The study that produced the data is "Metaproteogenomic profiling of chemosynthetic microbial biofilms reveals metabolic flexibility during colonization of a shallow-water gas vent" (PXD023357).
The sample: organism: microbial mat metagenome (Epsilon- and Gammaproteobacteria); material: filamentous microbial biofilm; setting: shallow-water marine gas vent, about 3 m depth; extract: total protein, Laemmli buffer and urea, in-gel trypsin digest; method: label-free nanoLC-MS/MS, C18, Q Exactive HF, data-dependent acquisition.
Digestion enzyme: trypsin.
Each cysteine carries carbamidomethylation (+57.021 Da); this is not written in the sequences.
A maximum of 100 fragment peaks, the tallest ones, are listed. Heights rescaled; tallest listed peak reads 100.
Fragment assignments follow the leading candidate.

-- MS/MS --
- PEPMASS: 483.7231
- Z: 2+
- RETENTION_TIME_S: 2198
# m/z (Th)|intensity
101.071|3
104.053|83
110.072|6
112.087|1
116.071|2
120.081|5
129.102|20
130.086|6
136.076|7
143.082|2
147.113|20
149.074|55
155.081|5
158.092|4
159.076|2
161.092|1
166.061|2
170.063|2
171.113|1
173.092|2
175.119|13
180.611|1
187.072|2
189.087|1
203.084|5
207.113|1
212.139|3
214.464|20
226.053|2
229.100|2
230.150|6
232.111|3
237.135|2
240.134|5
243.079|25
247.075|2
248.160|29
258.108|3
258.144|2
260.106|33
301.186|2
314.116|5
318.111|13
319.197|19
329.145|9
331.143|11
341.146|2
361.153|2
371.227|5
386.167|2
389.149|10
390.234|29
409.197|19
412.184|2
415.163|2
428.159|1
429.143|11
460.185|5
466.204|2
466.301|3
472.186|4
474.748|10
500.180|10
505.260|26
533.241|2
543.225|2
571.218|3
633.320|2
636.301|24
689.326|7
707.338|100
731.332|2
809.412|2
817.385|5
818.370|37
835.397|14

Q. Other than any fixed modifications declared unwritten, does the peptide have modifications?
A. None to report.

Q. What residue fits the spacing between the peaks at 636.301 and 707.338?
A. A residue mass of 71.037, that of alanine (A), matches the observed gap of 71.037.

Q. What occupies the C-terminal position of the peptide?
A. K, that is, lysine.

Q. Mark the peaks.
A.
- 147.113: y1
- 248.160: y2
- 319.197: y3
- 390.234: y4
- 505.260: y5
- 636.301: y6
- 707.338: y7
- 835.397: y8
- 260.106: b2
- 331.143: b3
- 129.102: y1-H2O
- 130.086: y1-NH3
- 230.150: y2-H2O
- 301.186: y3-H2O
- 689.326: y7-H2O
- 817.385: y8-H2O
- 818.370: y8-NH3
- 409.197: y8-H2O^2+
- 243.079: b2-NH3
- 314.116: b3-NH3
- 232.111: a2
- 143.082: internal-AA
- 155.081: internal-AT-H2O
- 159.076: internal-DA-CO
- 173.092: internal-AT
- 187.072: internal-DA
- 203.084: internal-AM
- 247.075: internal-MD
- 258.108: internal-DAA
- 318.111: internal-AMD
- 389.149: internal-AMDA
- 101.071: Q immonium
- 104.053: M immonium

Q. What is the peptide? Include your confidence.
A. MQAMDAATK, probability 0.99